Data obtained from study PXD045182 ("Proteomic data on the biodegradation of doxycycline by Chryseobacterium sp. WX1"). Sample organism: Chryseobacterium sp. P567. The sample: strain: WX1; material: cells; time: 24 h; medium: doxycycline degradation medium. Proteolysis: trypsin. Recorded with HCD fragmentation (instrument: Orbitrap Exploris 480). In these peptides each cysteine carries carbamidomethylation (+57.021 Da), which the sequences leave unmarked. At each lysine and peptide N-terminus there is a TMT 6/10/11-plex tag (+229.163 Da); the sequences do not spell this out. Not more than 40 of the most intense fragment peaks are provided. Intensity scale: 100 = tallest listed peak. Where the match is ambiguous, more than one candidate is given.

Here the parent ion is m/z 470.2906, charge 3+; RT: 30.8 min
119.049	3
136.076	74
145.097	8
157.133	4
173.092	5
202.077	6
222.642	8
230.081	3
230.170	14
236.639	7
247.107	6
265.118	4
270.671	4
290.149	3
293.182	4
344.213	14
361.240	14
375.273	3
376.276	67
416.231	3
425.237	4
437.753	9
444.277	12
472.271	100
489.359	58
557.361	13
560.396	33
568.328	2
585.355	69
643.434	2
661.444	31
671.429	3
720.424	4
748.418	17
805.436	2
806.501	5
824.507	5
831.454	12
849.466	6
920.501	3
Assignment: NQLYTALK
Confidence: 0.99
PTMs: only the fixed ones
Calculated monoisotopic mass: 1407.8491 Da
Mass error: +0.6 ppm
Matched intensity: 88%
Bond coverage: 7 of 7
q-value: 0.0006
Precursor neutral mass: 1407.850 Da
Stretches of unproven order: none
Ion assignments:
* 376.28 = y(1)+
* 489.36 = y(2)+
* 560.40 = y(3)+
* 661.44 = y(4)+
* 824.51 = y(5)+
* 344.21 = b(1)+
* 472.27 = b(2)+
* 585.36 = b(3)+
* 748.42 = b(4)+
* 849.47 = b(5)+
* 920.50 = b(6)+
* 643.43 = y(4)-H2O+
* 806.50 = y(5)-H2O+
* 568.33 = b(3)-NH3+
* 831.45 = b(5)-H2O+
* 444.28 = a(2)+
* 557.36 = a(3)+
* 720.42 = a(4)+
* 145.10 = internal TA-CO
* 173.09 = internal TA
* 247.11 = internal YT-H2O
* 265.12 = internal YT
* 136.08 = imm(Y)
* 230.17 = intact tag